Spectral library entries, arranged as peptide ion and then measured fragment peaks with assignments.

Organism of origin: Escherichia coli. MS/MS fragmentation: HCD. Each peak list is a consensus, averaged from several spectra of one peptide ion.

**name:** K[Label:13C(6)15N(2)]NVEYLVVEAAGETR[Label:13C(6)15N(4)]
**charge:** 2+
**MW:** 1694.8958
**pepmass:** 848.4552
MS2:
[90.095,100]
[101.071,5] internal AG-CO
[102.055,4] immonium E
[108.118,6]
[110.071,24]
[115.087,4]
[120.081,6]
[129.066,5] internal AG
[129.102,13]
[136.075,15] immonium Y
[137.116,51]
[141.102,3]
[167.092,5]
[167.103,5]
[169.097,4]
[175.118,6]
[185.127,20] y1
[185.164,3]
[186.087,7]
[186.123,14] internal NV-CO
[187.071,5] internal GE
[189.163,4]
[197.128,4]
[201.124,6] internal VE-CO
[214.118,11] internal NV
[215.125,8]
[216.097,4]
[217.106,6]
[226.118,4]
[229.118,7] internal VE
[233.135,4]
[234.132,10] b2-NH3
[246.156,7]
[249.159,4] internal YL-CO
[251.159,10] b2
[265.117,3] internal EY-CO
[268.151,7]
[277.154,4] internal YL
[286.174,30] y2
[293.112,5] internal EY
[300.154,3] internal VEA
[301.114,4]
[305.206,4]
[322.232,5] a3
[332.218,8] b3-H2O
[333.201,5] b3-NH3
[343.160,10] internal NVE
[350.227,7] b3
[392.181,5] internal VEY
[416.237,4]
[472.238,4] y4
[543.275,7] y5
[614.310,24] y6
[743.354,15] y7
[842.422,36] y8
[884.481,6]
[941.490,37] y9
[1054.574,27] y10
[1217.636,23] y11
[1346.679,15] y12
[1445.745,8] y13
[1446.750,10] y13 13C
[1559.783,5] y14
[1560.791,7] y14 13C
Estimated probability: 0.99

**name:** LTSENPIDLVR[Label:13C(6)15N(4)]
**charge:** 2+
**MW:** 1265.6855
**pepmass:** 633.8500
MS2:
[90.095,85]
[91.054,9]
[101.071,22]
[102.055,19] immonium E
[110.071,20]
[120.081,24]
[125.107,7]
[129.066,9]
[129.102,16]
[136.075,34]
[137.116,100]
[138.091,15]
[142.122,30]
[152.107,17]
[155.117,12]
[157.133,10]
[169.133,18]
[171.076,15]
[182.128,26]
[183.076,9]
[183.112,44]
[183.149,41]
[185.127,62] y1
[187.144,60] a2
[189.087,18]
[197.128,36] b2-H2O
[199.071,9]
[200.102,22]
[200.139,24]
[201.123,13]
[210.123,12]
[211.107,8]
[211.143,30]
[215.138,31] b2
[217.081,17]
[228.134,9]
[244.092,7]
[245.076,9]
[266.149,8]
[284.160,13] b3-H2O
[284.195,10] y2
[311.170,14]
[312.154,9]
[324.227,9]
[326.170,32] internal PID
[331.124,8] internal SEN
[351.247,10]
[358.160,11]
[397.279,58] y3
[424.254,8]
[425.275,22]
[439.254,12] internal PIDL
[495.291,11]
[512.305,23] y4
[543.373,9]
[561.383,20]
[572.336,7]
[623.349,9]
[625.390,11] y5
[722.442,83] y6
[819.458,7] y7-NH3
[836.484,27] y7
[965.526,8] y8
[1052.558,25] y9
Estimated probability: 0.99